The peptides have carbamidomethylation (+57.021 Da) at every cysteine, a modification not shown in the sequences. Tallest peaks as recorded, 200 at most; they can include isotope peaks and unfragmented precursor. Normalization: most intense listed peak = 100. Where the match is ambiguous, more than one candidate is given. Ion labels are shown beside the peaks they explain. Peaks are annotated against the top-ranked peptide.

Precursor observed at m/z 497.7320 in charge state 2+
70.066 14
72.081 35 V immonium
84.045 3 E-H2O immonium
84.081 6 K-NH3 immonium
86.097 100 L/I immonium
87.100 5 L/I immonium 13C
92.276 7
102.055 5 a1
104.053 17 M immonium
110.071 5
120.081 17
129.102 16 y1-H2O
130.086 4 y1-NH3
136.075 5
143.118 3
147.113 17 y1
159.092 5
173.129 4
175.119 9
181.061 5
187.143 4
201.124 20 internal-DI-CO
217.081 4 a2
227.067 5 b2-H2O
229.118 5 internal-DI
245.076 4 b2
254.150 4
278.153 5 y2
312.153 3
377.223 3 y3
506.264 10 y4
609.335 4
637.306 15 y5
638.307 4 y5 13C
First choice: EDIMEVMK
Chance of being right: 99%
PTMs: none; Elemental formula: C41H71N9O15S2; Mass error: -1.7 ppm; Bond coverage: 6 of 7; Source protein: assimilatory sulfite reductase (ferredoxin) (THAPSDRAFT_270365, B8BZI8); Precursor neutral mass: 993.449 Da; Stretches of unproven order: E1-D2

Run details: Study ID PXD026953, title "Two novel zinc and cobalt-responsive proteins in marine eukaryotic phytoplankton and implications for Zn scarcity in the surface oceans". Experimental condition: organism: Thalassiosira pseudonana; strain: CCMP1335; material: whole cells; treatment: zinc added (no cobalt); time: log phase; medium: EDTA-buffered trace metal seawater medium. The digest was prepared with trypsin. Data acquired on Q Exactive.